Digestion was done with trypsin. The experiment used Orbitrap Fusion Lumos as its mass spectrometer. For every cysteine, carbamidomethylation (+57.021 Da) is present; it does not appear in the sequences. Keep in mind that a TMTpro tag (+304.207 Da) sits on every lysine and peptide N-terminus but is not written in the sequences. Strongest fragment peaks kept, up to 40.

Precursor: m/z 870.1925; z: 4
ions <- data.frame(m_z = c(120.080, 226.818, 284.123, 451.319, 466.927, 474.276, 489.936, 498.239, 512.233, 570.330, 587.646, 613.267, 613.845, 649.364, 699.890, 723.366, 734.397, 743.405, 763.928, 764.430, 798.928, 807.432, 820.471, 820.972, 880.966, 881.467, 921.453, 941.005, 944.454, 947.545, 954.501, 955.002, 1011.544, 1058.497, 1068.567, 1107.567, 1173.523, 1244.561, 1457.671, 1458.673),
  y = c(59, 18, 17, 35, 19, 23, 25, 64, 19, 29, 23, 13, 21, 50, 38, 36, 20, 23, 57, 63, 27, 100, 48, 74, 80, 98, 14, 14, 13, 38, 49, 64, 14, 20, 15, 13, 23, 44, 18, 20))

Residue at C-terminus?
Arginine, written R.

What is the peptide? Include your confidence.
TADKDSATSQFFINVADNAFLDHGQ[Deamidated]R (prob. 90%)

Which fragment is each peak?
- 120.08: imm. F
- 498.24: y4
- 570.33: b5^2
- 613.27: y5
- 613.85: b6^2
- 649.36: b7^2
- 699.89: b8^2
- 734.40: b9-H2O^2
- 743.41: b9^2
- 807.43: b10^2
- 880.97: b11^2
- 881.47: b11^2 isotope
- 944.45: y8
- 954.50: b12^2
- 955.00: b12^2 isotope
- 1058.50: y9
- 1173.52: y10
- 1244.56: y11
- 1457.67: y13
- 1458.67: y13 isotope

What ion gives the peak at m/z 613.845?
Ion: b6^2. m/z: 613.845. Corresponds to the first 6 residues (TADKDS), charge 2+.

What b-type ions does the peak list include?
b5, b6, b7, b8, b9, b10, b11 and b12.

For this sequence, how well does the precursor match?
Since the calculated m/z is 870.1937, the error works out to -1.4 ppm.

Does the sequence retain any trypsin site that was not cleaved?
The missed-cleavage count is 1, with no cut after K4.